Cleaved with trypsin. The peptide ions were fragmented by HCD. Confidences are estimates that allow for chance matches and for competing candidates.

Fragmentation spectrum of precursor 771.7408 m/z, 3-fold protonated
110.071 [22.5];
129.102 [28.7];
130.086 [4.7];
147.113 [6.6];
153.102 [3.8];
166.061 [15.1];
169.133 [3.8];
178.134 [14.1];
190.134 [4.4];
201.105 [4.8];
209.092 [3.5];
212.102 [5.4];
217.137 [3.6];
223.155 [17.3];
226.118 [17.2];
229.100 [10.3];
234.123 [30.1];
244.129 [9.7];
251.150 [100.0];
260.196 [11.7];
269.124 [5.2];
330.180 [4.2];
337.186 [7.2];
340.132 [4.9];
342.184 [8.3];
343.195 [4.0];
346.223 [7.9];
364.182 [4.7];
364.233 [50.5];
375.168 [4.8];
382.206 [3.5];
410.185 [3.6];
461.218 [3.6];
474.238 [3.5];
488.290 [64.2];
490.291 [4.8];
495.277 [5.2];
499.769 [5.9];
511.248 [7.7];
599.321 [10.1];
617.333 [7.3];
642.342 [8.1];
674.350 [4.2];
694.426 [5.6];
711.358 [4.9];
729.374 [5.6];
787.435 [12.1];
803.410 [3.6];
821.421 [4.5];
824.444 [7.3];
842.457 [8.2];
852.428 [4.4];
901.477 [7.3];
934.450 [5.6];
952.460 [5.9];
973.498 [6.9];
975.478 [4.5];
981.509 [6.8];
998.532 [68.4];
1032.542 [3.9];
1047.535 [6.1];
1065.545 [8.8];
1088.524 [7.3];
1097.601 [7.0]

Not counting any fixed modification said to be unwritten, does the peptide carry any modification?
No, there is none to report.

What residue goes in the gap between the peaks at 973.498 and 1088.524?
The residue matching the gap of 115.026 is aspartate (D), residue mass 115.027.

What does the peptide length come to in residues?
20 residues long.

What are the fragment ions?
147.113 -> y1 | 260.196 -> y2 | 488.290 -> y4 | 617.333 -> y5 | 787.435 -> y7 | 901.477 -> y8 | 998.532 -> y9 | 499.769 -> y9(2+) | 1097.601 -> y10 | 251.150 -> b2 | 364.233 -> b3 | 495.277 -> b4 | 642.342 -> b5 | 729.374 -> b6 | 842.457 -> b7 | 973.498 -> b8 | 1088.524 -> b9 | 129.102 -> y1-H2O | 130.086 -> y1-NH3 | 599.321 -> y5-H2O | 981.509 -> y9-NH3 | 346.223 -> b3-H2O | 711.358 -> b6-H2O | 824.444 -> b7-H2O | 223.155 -> a2 | 201.105 -> internal PM-CO | 212.102 -> internal PN | 229.100 -> internal PM | 244.129 -> internal DK | 269.124 -> internal PNG | 342.184 -> internal PML | 343.195 -> internal DKV | 375.168 -> internal MDK | 382.206 -> internal PNGI | 474.238 -> internal MDKV | 511.248 -> internal PNGIE | 110.071 -> imm. H

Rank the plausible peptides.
{"LHLMFSLMDKVPNGIEPMLK": "99%"}

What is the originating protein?
Cullin-5 (CUL5, Q93034), residues 293 to 312.